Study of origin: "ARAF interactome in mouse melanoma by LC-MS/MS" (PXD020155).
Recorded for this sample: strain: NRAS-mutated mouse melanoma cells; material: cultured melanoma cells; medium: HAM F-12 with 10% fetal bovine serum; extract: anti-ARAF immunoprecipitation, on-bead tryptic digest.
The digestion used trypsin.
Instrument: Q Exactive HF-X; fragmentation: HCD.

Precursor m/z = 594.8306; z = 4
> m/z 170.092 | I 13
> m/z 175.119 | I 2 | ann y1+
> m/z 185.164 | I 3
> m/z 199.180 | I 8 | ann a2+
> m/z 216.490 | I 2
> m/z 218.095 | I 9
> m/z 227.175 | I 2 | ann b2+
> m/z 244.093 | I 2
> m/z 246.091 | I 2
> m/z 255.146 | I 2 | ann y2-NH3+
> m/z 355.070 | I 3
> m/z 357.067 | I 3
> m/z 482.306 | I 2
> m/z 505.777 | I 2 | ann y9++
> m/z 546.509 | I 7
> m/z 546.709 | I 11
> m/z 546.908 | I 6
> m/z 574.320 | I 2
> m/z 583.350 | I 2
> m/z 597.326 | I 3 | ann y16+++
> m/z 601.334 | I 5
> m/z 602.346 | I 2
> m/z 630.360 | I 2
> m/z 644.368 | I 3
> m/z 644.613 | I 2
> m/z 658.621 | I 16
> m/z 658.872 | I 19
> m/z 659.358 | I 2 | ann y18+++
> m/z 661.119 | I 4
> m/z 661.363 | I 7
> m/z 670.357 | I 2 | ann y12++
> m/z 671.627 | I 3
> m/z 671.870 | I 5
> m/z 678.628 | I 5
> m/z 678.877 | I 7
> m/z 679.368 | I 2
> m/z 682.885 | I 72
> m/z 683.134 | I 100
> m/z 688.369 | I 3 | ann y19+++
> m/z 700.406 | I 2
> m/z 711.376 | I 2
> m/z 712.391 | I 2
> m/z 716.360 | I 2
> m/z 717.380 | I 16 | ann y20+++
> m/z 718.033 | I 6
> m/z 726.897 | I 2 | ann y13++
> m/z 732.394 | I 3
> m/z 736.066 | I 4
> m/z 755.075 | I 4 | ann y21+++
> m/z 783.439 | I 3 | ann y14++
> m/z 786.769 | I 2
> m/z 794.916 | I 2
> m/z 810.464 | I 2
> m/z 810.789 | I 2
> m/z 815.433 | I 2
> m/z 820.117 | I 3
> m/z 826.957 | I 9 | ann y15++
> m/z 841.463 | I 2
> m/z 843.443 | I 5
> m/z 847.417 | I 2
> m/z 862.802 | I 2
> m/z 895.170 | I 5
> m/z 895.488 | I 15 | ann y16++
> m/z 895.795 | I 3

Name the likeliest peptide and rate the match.
LLSSSVHSLLSLEERNKGPGPR
Confidence: 0.99

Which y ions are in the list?
y1, y9, y12, y13, y14, y15, y16, y18, y19, y20 and y21.

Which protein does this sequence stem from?
Zinc finger CCHC domain-containing protein 14 (Zcchc14, Q8VIG0), residues 532 to 553.